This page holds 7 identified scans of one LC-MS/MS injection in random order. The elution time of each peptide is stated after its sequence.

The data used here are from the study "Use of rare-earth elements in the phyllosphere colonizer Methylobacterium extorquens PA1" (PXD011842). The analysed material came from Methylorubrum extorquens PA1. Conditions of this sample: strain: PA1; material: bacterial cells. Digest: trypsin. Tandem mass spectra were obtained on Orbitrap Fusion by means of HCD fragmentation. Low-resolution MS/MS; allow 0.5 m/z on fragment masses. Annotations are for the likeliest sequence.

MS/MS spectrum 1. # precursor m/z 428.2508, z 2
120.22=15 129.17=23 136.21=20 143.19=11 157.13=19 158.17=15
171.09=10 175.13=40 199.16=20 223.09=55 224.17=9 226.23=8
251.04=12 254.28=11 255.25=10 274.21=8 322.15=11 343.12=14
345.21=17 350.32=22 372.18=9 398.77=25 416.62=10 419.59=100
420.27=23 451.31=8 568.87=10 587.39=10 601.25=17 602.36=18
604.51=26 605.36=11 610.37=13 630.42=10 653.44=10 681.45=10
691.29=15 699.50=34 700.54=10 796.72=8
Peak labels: 175.13 -> y1 +R | 602.36 -> y5 | 699.50 -> y6 +P | 350.32 -> y6(2+) | 254.28 -> b2 +RP | 610.37 -> b5 +WLG | 681.45 -> b6 +A | 157.13 -> y1-H2O | 129.17 -> a1 | 226.23 -> a2 | 653.44 -> a6 | 419.59 -> prec-H2O(2+) | 700.54 -> y6 iso1
Leading candidate: RPWLGAR
Probability correct: 0.98
RT (min): 18.8

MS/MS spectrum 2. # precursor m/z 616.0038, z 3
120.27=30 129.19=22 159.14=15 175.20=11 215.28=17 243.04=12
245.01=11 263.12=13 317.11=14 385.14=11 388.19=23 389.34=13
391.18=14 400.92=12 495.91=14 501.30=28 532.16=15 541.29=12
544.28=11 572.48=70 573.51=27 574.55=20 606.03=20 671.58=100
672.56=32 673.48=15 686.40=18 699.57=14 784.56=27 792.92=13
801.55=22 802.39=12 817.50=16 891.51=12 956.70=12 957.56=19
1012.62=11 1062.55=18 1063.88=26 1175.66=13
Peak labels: 317.11 -> y3 +GLK | 159.14 -> y3(2+) | 388.19 -> y4 +A | 501.30 -> y5 +L | 572.48 -> y6 +A | 671.58 -> y7 +V | 784.56 -> y8 +I | 956.70 -> y10 +GD | 245.01 -> b2 +ED | 1062.55 -> b10 | 532.16 -> b10(2+) | 1175.66 -> b11 +I | 129.19 -> y1-H2O | 801.55 -> y16(2+) or b7-H2O | 120.27 -> F immonium | 573.51 -> y6 iso1 | 672.56 -> y7 iso1
Leading candidate: EDVKEAFAGDIVALAGLK
Probability correct: 0.99
RT (min): 90.2

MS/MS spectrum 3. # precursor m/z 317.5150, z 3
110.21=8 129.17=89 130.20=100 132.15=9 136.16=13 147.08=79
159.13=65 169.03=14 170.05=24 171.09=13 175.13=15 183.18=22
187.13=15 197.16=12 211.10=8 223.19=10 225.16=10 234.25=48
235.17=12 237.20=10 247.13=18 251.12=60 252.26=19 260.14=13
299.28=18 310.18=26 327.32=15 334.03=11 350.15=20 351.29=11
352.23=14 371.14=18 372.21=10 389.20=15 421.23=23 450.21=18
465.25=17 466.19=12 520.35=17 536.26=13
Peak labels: 147.08 -> y1 +K | 260.14 -> y2 +L | 389.20 -> y3 +E | 251.12 -> b2 +LH | 350.15 -> b3 +V | 465.25 -> b4 +D | 129.17 -> y1-H2O
Leading candidate: LHVDPELK
Probability correct: 0.99
RT (min): 27.7

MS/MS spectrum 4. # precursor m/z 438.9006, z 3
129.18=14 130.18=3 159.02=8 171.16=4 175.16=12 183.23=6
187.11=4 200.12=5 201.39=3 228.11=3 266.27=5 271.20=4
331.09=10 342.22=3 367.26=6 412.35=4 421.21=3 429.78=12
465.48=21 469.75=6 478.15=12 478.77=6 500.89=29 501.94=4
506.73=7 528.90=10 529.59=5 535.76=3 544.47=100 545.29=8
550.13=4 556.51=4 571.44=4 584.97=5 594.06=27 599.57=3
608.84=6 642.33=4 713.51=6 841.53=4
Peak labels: 175.16 -> y1 +R | 331.09 -> y2 +R | 429.78 -> y7(2+) | 465.48 -> y8(2+) +A | 500.89 -> y9(2+) +A | 544.47 -> y10(2+) +S | 594.06 -> y11(2+) +V | 129.18 -> b2 +GA | 228.11 -> b3 +V | 642.33 -> y5-NH3 | 200.12 -> a3
Leading candidate: GAVSAAQAAQERR
Probability correct: 0.99
RT (min): 12.4

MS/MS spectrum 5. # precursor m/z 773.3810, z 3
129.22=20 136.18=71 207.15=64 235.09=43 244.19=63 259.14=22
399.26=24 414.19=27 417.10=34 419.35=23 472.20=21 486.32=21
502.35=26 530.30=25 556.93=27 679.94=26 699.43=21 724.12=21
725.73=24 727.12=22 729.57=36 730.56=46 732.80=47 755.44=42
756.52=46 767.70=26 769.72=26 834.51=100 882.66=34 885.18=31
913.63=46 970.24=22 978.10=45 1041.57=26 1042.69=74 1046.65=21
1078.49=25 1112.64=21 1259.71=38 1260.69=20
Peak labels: 727.12 -> y7 | 1041.57 -> y10 +GKE | 1112.64 -> y11 +A | 1259.71 -> y12 +F | 679.94 -> y13(2+) +V | 729.57 -> y14(2+) +V | 834.51 -> y16(2+) +PL | 885.18 -> y17(2+) +T | 913.63 -> y18(2+) +G | 978.10 -> y19(2+) +E | 1042.69 -> y20(2+) +E | 1078.49 -> y21(2+) +A | 235.09 -> b2 +YA | 530.30 -> b10(2+) | 207.15 -> a2 | 556.93 -> y11(2+) or y16(3+) | 767.70 -> prec-H2O(3+) | 136.18 -> Y immonium | 1260.69 -> y12 iso1
Leading candidate: YAEEGTPLVVFAGKEYGTGSSR
Probability correct: 0.99
RT (min): 62.8

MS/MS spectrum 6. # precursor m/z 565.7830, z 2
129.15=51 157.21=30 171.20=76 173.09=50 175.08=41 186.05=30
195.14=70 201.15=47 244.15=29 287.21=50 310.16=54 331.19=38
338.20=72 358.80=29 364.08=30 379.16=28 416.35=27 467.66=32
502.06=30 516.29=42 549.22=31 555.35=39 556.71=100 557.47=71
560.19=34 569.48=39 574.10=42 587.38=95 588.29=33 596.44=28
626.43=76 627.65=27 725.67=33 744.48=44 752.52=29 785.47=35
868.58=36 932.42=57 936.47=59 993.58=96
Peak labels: 175.08 -> y1 +R | 338.20 -> y2 +Y | 596.44 -> y4 +EE | 752.52 -> y6 +GV | 936.47 -> y8 +AL | 993.58 -> y9 +G | 195.14 -> b2 +HG | 379.16 -> b4 +AL | 157.21 -> y1-H2O | 556.71 -> prec-H2O(2+)
Leading candidate: HGALGVEEYR
Probability correct: 0.99
RT (min): 24.2

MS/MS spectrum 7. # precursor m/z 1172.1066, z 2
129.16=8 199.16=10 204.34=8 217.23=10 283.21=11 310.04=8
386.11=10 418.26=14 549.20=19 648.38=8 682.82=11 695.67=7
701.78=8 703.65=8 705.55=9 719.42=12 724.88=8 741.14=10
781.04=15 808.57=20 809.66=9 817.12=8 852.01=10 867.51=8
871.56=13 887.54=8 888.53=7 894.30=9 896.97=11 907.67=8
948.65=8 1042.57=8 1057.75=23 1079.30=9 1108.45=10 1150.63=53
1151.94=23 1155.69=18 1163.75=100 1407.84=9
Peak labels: 204.34 -> y2 +GK | 418.26 -> y4 +VD | 549.20 -> y5 +M | 648.38 -> y6 +V | 719.42 -> y7 +A | 1057.75 -> y19(2+) | 386.11 -> b3 +NDR | 808.57 -> b7 | 1150.63 -> b10 +EVN | 129.16 -> y1-H2O | 809.66 -> b7 iso1
Leading candidate: NDRLPVIEVNPETFAVMVDGK
Probability correct: 0.99
RT (min): 90.6